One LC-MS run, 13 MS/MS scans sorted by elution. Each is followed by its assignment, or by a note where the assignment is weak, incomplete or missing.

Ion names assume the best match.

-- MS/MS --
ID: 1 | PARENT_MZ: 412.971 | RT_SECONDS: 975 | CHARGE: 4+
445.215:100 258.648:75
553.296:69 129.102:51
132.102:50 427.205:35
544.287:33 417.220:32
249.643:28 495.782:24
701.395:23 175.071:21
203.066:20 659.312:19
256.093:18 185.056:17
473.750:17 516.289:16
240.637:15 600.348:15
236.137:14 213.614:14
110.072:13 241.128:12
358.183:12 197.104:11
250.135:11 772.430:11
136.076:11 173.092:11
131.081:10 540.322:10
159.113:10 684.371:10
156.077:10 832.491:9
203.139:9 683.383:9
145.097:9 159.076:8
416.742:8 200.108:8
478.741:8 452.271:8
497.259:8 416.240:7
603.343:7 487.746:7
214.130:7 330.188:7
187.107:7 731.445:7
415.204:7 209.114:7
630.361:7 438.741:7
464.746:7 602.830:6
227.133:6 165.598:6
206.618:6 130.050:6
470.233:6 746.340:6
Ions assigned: 132.102 y1+, 203.139 y2+, 603.343 y6+, 731.445 y7+, 832.491 y8+, 452.271 y9++, 495.782 y10++, 553.296 y11++, 602.830 y12++, 214.130 b2+, 358.183 b4+, 445.215 b5+, 544.287 b6+, 659.312 b7+, 746.340 b8+, 197.104 b2-NH3+, 427.205 b5-H2O+, 330.188 a4+, 417.220 a5+, 516.289 a6+
Interpretation: GRGSSVDSATKKGNTAL
ID confidence: 99%
Alternatives: nothing close
Modified residues: none | Monoisotopic mass: 1647.8540 Da | Order not fixed by the main ion series: G1-R2, G3-S4, K12-T15

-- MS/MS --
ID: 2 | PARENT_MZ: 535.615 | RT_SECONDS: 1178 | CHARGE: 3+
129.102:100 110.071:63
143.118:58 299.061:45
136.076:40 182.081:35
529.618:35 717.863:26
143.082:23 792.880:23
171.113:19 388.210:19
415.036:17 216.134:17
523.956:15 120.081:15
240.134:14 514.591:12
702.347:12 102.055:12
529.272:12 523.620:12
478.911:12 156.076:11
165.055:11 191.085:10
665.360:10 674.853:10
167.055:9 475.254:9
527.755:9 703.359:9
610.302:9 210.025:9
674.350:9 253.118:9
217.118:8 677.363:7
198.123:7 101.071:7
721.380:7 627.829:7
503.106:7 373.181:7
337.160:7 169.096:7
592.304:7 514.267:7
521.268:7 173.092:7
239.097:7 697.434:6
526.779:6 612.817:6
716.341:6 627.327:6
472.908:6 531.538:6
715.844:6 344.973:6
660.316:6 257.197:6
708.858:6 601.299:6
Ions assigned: 182.081 y1+, 253.118 y2+, 388.210 y6++, 610.302 y10++, 674.350 y11++, 717.863 y12++, 478.911 y12+++, 171.113 b2+, 612.817 b11++, 601.299 y10-H2O++, 708.858 y12-H2O++, 240.134 b3-H2O+, 143.118 a2+, 529.618 parent-H2O+++, 102.055 imm(E), 110.071 imm(H), 136.076 imm(Y), 674.853 y11++ isotope
Interpretation: GLSKESIDHEKKAY
ID confidence: 99%
Alternatives: nothing close
Modified residues: none | Monoisotopic mass: 1603.8206 Da | Order not fixed by the main ion series: G1-L2, E5-D8, H9-K11

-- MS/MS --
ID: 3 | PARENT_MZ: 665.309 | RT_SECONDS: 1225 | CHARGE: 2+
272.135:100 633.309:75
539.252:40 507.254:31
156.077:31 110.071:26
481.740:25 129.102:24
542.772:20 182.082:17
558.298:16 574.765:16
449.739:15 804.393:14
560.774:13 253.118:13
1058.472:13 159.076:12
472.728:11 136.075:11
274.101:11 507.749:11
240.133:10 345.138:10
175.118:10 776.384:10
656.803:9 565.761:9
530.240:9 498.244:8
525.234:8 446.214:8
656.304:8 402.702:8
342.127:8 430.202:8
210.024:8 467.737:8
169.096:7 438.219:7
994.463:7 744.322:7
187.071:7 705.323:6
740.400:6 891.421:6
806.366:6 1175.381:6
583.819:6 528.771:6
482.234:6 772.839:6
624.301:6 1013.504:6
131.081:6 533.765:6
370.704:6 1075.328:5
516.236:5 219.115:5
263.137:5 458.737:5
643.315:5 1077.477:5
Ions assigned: 182.082 y1+, 253.118 y2+, 1058.472 y10+, 272.135 b2+, 430.202 b4+, 558.298 b5+, 705.323 b6+, 804.393 b7+, 402.702 b7++, 891.421 b8+, 446.214 b8++, 481.740 b9++, 1077.477 b10+, 539.252 b10++, 574.765 b11++, 740.400 b7-CH4SO+, 472.728 b9-H2O++, 530.240 b10-H2O++, 565.761 b11-H2O++, 633.309 parent-CH4SO++, 656.304 parent-H2O++, 656.803 parent-NH3++, 131.081 int. GT-CO, 159.076 int. GT, 187.071 int. AD, 274.101 int. DGT, 345.138 int. SADA, 136.075 imm(Y)
Interpretation: RDGTKM(+15.99)VSADAY
ID confidence: 99%
Alternatives: nothing close
Modified residues: oxidation on M6 | Monoisotopic mass: 1328.6031 Da | Order not fixed by the main ion series: R1-D2, G3-T4

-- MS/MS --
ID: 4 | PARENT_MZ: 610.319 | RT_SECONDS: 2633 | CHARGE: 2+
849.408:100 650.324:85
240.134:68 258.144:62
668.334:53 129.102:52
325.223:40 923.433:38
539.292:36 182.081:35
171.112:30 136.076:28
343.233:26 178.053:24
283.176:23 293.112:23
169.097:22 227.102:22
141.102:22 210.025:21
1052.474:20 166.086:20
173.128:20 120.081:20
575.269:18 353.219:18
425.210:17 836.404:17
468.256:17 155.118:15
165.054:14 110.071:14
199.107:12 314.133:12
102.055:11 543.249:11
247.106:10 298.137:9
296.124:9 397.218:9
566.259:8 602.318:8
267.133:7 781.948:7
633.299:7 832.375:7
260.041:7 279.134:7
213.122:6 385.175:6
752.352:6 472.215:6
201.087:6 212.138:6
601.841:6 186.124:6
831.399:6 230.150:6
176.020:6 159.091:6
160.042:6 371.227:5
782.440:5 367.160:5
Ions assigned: 182.081 y1+, 752.352 y7+, 849.408 y8+, 425.210 y8++, 171.112 b2+, 258.144 b3+, 371.227 b4+, 293.112 y2-H2O+, 831.399 y8-H2O+, 832.375 y8-NH3+, 240.134 b3-H2O+, 353.219 b4-H2O+, 230.150 a3+, 343.233 a4+, 283.176 int. PGK, 397.218 int. PGKN, 468.256 int. PGKNA, 539.292 int. PGKNAA, 102.055 imm(E), 136.076 imm(Y)
Interpretation: LGSIPGKNAAEY
ID confidence: 90%
Alternatives: nothing close
Modified residues: none | Monoisotopic mass: 1218.6245 Da | Order not fixed by the main ion series: L1-G2, G6-E11

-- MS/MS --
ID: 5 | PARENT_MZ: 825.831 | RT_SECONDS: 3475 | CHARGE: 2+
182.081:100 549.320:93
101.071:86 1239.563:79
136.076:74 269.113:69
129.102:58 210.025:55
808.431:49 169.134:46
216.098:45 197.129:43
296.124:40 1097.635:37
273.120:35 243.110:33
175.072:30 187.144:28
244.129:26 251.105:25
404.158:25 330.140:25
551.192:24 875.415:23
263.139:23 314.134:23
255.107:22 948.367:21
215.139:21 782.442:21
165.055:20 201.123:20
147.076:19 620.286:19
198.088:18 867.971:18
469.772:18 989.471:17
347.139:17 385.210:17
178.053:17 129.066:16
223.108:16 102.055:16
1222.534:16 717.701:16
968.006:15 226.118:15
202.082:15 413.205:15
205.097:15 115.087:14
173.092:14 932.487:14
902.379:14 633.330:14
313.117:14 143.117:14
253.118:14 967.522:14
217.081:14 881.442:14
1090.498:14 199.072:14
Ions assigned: 182.081 y1+, 269.113 y2+, 273.120 b3+, 404.158 b4+, 551.192 b5+, 251.105 y2-H2O+, 255.107 b3-H2O+, 948.367 b10-H2O+, 330.140 int. SNQ, 347.139 int. SQM, 101.071 imm(Q), 136.076 imm(Y)
Interpretation: GSQMM(+15.99)GGMGLSNQSSY
ID confidence: 75%
Alternatives: GSQMMGGM(+15.99)GLSNQSSY (10%)

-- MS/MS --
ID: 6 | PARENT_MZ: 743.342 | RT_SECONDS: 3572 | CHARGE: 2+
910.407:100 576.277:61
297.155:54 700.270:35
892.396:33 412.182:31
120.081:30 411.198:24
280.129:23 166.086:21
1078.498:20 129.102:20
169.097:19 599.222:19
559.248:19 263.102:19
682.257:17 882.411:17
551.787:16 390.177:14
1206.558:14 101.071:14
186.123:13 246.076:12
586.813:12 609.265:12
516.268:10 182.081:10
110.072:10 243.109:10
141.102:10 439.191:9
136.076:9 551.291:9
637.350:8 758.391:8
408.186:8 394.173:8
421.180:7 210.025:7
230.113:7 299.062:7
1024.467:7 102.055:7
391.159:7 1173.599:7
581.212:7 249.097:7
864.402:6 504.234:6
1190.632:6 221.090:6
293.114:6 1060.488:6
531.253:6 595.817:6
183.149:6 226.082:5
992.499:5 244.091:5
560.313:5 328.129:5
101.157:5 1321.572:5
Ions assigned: 166.086 y1+, 280.129 y2+, 408.186 y3+, 576.277 y5+, 439.191 b4+, 599.222 b5+, 700.270 b6+, 910.407 b8+, 504.234 b9++, 1078.498 b10+, 1206.558 b11+, 263.102 y2-NH3+, 390.177 y3-H2O+, 391.159 y3-NH3+, 559.248 y5-NH3+, 421.180 b4-H2O+, 581.212 b5-H2O+, 682.257 b6-H2O+, 892.396 b8-H2O+, 1060.488 b10-H2O+, 102.055 a1+, 411.198 a4+, 882.411 a8+, 141.102 int. PA-CO, 169.097 int. PA, 243.109 int. QN, 297.155 int. PAQ, 101.071 imm(Q), 110.072 imm(H), 120.081 imm(F)
Interpretation: EATHC(+57.02)TPLPAQNF
ID confidence: 99%
Alternatives: nothing close
Modified residues: carbamidomethylation on C5 | Monoisotopic mass: 1484.6718 Da | Order not fixed by the main ion series: E1-H4, P7-L8

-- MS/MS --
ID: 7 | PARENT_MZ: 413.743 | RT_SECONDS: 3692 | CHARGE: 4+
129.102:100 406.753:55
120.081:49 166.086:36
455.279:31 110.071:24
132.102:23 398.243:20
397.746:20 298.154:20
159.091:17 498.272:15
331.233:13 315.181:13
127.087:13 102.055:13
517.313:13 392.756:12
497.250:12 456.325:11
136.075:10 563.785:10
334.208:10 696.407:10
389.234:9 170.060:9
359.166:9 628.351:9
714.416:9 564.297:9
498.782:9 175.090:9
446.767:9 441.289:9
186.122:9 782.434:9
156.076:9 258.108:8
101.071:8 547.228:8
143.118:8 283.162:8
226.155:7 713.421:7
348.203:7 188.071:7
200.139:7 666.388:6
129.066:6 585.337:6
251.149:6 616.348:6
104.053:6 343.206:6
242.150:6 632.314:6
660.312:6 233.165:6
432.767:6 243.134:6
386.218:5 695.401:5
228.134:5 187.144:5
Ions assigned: 132.102 y1+, 331.233 y3+, 517.313 y4+, 585.337 b5+, 406.753 b7++, 455.279 b8++, 696.407 b6-NH3+, 397.746 b7-H2O++, 398.243 b7-NH3++, 446.767 b8-NH3++, 386.218 int. WKA, 101.071 imm(Q), 102.055 imm(E), 159.091 imm(W)
Interpretation: KSQLQKVPPEWKAL
ID confidence: 99%
Alternatives: nothing close
Modified residues: none | Monoisotopic mass: 1650.9457 Da | Order not fixed by the main ion series: K1-Q5, K6-V7, P9-E10, K12-A13

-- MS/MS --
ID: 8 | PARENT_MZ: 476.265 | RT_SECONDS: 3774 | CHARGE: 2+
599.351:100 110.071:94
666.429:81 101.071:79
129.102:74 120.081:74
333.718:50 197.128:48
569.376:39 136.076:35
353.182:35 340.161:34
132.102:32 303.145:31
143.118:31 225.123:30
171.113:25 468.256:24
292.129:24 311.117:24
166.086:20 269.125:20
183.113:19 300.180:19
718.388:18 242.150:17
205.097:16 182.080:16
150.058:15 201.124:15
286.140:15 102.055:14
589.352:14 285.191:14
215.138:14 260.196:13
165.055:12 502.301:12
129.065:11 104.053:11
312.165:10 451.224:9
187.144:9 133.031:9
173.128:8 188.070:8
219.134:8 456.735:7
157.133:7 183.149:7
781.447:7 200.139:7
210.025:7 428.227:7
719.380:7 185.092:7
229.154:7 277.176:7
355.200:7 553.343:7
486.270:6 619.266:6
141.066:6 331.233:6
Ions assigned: 132.102 y1+, 260.196 y2+, 331.233 y3+, 502.301 y5+, 599.351 y6+, 300.180 y6++, 225.123 b2+, 353.182 b3+, 197.128 a2+, 269.125 int. PGN, 340.161 int. PGNA, 468.256 int. PGNAK, 101.071 imm(Q)
Interpretation: (-17.03)-QLQPGNAKL
ID confidence: 99%
Alternatives: nothing close
Modified residues: cyclisation to pyroglutamate on the N-terminus | Monoisotopic mass: 950.5185 Da | Order not fixed by the main ion series: Q1-L2, G5-N6

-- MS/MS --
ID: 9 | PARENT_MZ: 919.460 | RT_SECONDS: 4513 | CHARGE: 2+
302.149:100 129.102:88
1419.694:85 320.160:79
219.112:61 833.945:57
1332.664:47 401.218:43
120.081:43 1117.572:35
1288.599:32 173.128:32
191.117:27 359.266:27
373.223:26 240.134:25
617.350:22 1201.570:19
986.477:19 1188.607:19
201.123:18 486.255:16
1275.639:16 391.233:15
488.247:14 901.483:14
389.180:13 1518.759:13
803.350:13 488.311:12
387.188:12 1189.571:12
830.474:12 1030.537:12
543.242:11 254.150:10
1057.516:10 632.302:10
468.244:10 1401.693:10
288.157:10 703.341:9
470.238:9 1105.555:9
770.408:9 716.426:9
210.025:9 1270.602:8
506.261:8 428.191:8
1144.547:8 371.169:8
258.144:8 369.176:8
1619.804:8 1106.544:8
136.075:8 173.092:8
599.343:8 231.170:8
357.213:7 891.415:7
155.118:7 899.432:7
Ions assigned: 231.170 y2+, 359.266 y3+, 488.311 y4+, 617.350 y5+, 716.426 y6+, 1030.537 y9+, 1117.572 y10+, 1188.607 y11+, 1275.639 y12+, 1332.664 y13+, 1419.694 y14+, 1518.759 y15+, 1619.804 y16+, 219.112 b2+, 320.160 b3+, 506.261 b5+, 599.343 y5-H2O+, 1401.693 y14-H2O+, 302.149 b3-H2O+, 401.218 b4-H2O+, 488.247 b5-H2O+, 632.302 b7-H2O+, 703.341 b8-H2O+, 191.117 a2+, 173.092 int. AT, 173.128 int. TV-CO, 201.123 int. TV, 240.134 int. EK-H2O, 258.144 int. EK, 288.157 int. TVS, 357.213 int. EKV, 369.176 int. EEK-H2O, 387.188 int. EEK, 486.255 int. VEEK, 120.081 imm(F)
Interpretation: FATVSGSASEANVEEKVL
ID confidence: 99%
Alternatives: nothing close
Modified residues: none | Monoisotopic mass: 1836.9105 Da | Order not fixed by the main ion series: F1-A2, E10-N12, V17-L18

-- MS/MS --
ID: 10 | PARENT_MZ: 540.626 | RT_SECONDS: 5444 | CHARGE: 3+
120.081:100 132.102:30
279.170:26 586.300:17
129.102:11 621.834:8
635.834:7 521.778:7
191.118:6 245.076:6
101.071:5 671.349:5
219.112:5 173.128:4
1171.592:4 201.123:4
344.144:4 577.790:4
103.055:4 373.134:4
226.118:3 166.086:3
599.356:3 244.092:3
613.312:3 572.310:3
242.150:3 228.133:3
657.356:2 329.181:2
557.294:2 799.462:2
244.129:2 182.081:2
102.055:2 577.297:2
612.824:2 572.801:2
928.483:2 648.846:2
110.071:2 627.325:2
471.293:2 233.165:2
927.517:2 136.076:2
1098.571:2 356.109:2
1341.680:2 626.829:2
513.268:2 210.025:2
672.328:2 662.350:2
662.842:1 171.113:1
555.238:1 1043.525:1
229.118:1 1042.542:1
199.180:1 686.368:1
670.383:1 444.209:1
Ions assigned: 132.102 y1+, 279.170 y2+, 244.129 b2+, 471.293 b4+, 599.356 b5+, 799.462 b7+, 927.517 b8+, 1042.542 b9+, 521.778 b9++, 1171.592 b10+, 586.300 b10++, 635.834 b11++, 1341.680 b12+, 671.349 b12++, 226.118 b2-H2O+, 513.268 b9-NH3++, 577.297 b10-H2O++, 577.790 b10-NH3++, 626.829 b11-H2O++, 627.325 b11-NH3++, 662.350 b12-H2O++, 662.842 b12-NH3++, 171.113 int. VA, 173.128 int. SL-CO, 191.118 int. AF-CO, 201.123 int. SL, 219.112 int. AF, 228.133 int. VQ, 229.118 int. EV, 242.150 int. LQ, 244.092 int. QD, 245.076 int. DE, 329.181 int. QSL, 344.144 int. DEV, 373.134 int. QDE, 444.209 int. SLQD, 101.071 imm(Q), 102.055 imm(E), 120.081 imm(F)
Interpretation: DKKVQSLQDEVAFL
ID confidence: 99%
Alternatives: nothing close
Modified residues: none | Monoisotopic mass: 1618.8566 Da | Order not fixed by the main ion series: D1-K2, K3-V4, S6-L7

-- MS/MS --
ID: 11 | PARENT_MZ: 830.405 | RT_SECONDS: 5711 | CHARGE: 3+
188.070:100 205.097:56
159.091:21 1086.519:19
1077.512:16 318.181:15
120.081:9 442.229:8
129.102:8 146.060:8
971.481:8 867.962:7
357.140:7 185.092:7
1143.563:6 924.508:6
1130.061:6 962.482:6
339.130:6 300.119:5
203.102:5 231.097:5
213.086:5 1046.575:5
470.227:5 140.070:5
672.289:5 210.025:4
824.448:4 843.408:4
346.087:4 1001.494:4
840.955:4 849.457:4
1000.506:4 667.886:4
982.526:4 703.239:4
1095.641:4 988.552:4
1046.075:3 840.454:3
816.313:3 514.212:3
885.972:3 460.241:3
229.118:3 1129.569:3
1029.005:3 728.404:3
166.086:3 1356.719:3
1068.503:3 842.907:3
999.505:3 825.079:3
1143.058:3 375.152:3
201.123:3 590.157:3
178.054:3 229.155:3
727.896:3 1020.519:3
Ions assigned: 205.097 y1+, 318.181 y2+, 1001.494 y17++, 1130.061 y20++, 231.097 b2+, 375.152 b4+, 1000.506 b10+, 1356.719 b13+, 849.457 b16++, 1029.005 b19++, 1086.519 b20++, 1143.058 b21++, 213.086 b2-H2O+, 300.119 b3-H2O+, 357.140 b4-H2O+, 470.227 b5-H2O+, 840.454 b16-H2O++, 962.482 b18-H2O++, 1077.512 b20-H2O++, 203.102 a2+, 201.123 int. EV-CO, 229.118 int. EV, 346.087 int. DDD, 159.091 imm(W), 840.955 b16-H2O++ isotope, 1143.563 b21++ isotope
Interpretation: ETSGIGEARVKEVLLDEDDDLW
ID confidence: 90%
Alternatives: nothing close
Modified residues: none | Monoisotopic mass: 2488.1969 Da | Order not fixed by the main ion series: E1-T2, S3-G4, G6-V10, K11-V13, L14-D16, E17-D19

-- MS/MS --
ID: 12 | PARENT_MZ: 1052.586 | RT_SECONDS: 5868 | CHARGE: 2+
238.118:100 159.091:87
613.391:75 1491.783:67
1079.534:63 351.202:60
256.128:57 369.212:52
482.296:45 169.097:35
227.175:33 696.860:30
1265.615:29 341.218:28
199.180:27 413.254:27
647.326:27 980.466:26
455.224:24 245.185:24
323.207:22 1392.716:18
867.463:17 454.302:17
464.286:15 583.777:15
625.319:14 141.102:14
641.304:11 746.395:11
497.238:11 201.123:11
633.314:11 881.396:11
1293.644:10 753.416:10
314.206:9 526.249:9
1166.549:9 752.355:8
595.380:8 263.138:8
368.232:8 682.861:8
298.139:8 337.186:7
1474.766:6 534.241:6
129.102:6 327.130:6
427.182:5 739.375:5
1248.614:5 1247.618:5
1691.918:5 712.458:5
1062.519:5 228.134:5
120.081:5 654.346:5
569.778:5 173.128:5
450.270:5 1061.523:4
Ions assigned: 245.185 y2+, 613.391 y6+, 712.458 y7+, 1691.918 y16+, 227.175 b2+, 413.254 b3+, 739.375 b6+, 867.463 b7+, 1293.644 b11+, 647.326 b11++, 1392.716 b12+, 696.860 b12++, 1491.783 b13+, 746.395 b13++, 595.380 y6-H2O+, 1474.766 b13-NH3+, 199.180 a2+, 238.118 int. PAS-H2O, 256.128 int. PAS, 298.139 int. PAE, 314.206 int. SIL, 327.130 int. PDN, 369.212 int. PASI, 427.182 int. PAEE, 455.224 int. PDNK, 482.296 int. PASIL, 526.249 int. PAEEV, 625.319 int. PAEEVV, 159.091 imm(W)
Interpretation: LIWPDNKPAEEVVPASILL
ID confidence: 90%
Alternatives: nothing close
Modified residues: none | Monoisotopic mass: 2103.1616 Da | Order not fixed by the main ion series: P4-N6, P8-E11, P14-I17

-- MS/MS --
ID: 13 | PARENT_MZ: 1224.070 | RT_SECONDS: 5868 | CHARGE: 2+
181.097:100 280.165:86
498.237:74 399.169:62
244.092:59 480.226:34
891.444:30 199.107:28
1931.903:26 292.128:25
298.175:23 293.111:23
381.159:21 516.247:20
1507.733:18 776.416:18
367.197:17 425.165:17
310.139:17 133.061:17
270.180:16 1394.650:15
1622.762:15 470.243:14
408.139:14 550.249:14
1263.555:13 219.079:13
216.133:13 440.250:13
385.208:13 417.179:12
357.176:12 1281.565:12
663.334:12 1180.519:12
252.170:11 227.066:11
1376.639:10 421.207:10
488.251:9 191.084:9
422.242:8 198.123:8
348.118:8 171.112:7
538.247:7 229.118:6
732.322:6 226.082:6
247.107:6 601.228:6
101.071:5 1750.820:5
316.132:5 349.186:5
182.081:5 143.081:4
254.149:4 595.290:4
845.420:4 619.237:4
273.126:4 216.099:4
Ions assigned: 182.081 y1+, 310.139 y2+, 425.165 y3+, 538.247 y4+, 1931.903 y16+, 219.079 b2+, 316.132 b3+, 417.179 b4+, 516.247 b5+, 292.128 y2-H2O+, 293.111 y2-NH3+, 408.139 y3-NH3+, 399.169 b4-H2O+, 498.237 b5-H2O+, 595.290 b6-H2O+, 191.084 a2+, 488.251 a5+, 280.165 int. PTV-H2O, 298.175 int. PTV, 357.176 int. IDQ, 421.207 int. PPPE, 550.249 int. PPPEE, 663.334 int. PPPEEL, 101.071 imm(Q)
Interpretation: SMPTVPPPEELLDC(+57.02)ETLIDQY
ID confidence: 90%
Alternatives: nothing close
Modified residues: carbamidomethylation on C14 | Monoisotopic mass: 2446.1284 Da | Order not fixed by the main ion series: S1-M2, P6-L17

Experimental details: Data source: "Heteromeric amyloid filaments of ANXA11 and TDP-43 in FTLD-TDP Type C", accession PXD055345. The biological source of the sample is Homo sapiens. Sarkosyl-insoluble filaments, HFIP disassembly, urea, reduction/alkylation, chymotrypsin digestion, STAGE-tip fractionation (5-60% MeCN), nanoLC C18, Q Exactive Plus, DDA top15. Conditions of this sample: material: prefrontal cortex, sarkosyl-insoluble filament extract; clinical group: FTLD-TDP type C; extract: sarkosyl-insoluble, chymotrypsin digest; fraction: 2. Digest: chymotrypsin. Setup: Q Exactive Plus, HCD.